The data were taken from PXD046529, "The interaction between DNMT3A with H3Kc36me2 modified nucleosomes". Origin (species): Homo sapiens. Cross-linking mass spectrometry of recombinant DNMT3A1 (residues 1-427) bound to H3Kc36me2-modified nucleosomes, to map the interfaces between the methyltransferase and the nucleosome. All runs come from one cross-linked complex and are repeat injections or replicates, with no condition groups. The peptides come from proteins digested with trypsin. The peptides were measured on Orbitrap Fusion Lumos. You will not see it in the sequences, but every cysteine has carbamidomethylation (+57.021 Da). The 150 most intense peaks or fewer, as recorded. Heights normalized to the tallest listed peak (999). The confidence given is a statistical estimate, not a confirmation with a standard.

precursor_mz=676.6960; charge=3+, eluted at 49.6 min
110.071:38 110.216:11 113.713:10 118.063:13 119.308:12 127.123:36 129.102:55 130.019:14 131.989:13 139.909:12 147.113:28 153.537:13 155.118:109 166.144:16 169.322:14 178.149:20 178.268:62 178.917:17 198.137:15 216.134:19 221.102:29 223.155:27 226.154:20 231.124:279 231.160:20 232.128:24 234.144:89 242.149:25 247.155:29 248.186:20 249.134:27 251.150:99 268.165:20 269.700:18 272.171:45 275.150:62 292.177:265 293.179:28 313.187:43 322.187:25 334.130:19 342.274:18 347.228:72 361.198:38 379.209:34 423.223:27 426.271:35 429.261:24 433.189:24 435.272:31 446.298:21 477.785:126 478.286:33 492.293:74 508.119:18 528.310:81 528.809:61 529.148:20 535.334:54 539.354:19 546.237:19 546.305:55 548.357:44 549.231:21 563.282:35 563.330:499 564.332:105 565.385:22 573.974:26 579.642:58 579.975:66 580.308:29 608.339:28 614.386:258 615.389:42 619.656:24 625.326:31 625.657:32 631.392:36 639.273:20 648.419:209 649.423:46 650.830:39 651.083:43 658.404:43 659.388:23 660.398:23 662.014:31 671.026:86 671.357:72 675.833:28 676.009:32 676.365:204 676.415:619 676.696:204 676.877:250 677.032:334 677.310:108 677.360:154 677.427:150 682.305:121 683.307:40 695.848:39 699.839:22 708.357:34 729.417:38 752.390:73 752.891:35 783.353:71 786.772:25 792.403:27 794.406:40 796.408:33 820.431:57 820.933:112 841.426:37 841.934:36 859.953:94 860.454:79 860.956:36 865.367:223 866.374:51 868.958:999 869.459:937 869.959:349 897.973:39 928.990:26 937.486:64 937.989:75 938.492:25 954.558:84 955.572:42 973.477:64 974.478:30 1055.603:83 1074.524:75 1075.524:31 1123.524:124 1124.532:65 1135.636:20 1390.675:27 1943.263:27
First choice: (+26.02)-KHPPVESGDTPKDPAVISK
Probability: 70%
Competing matches: none close
Observed mass: 2027.066 Da
Peaks accounted for:
147.113: y1
234.144: y2
347.228: y3
446.298: y4
614.386: y6
729.417: y7
429.261: y8²⁺
954.558: y9
477.785: y9²⁺
1055.603: y10
528.310: y10²⁺
820.431: y16²⁺
868.958: y17²⁺
579.642: y17³⁺
937.486: y18²⁺
625.326: y18³⁺
155.118: b1
292.177: b2
973.477: b9
1074.524: b10
841.426: b16²⁺
897.973: b17²⁺
129.102: y1-H2O
216.134: y2-H2O
859.953: y17-H2O²⁺
275.150: b2-NH3
127.123: a1
671.026: precursor-NH3³⁺
676.696: precursor³⁺
226.154: int PK
268.165: int PAV
423.223: int PPVE
608.339: int PKDPAV
110.071: H immonium
293.179: b2 isotope
478.286: y9²⁺ isotope
528.809: y10²⁺ isotope
579.975: y17³⁺ isotope
580.308: y17³⁺ 2nd isotope
615.389: y6 isotope
625.657: y18³⁺ isotope
671.357: precursor-NH3³⁺ isotope
677.032: precursor³⁺ isotope
677.360: precursor³⁺ 2nd isotope
820.933: y16²⁺ isotope
841.934: b16²⁺ isotope
860.454: y17-H2O²⁺ isotope
860.956: y17-H2O²⁺ 2nd isotope
869.459: y17²⁺ isotope
869.959: y17²⁺ 2nd isotope
937.989: y18²⁺ isotope
938.492: y18²⁺ 2nd isotope
974.478: b9 isotope
1075.524: b10 isotope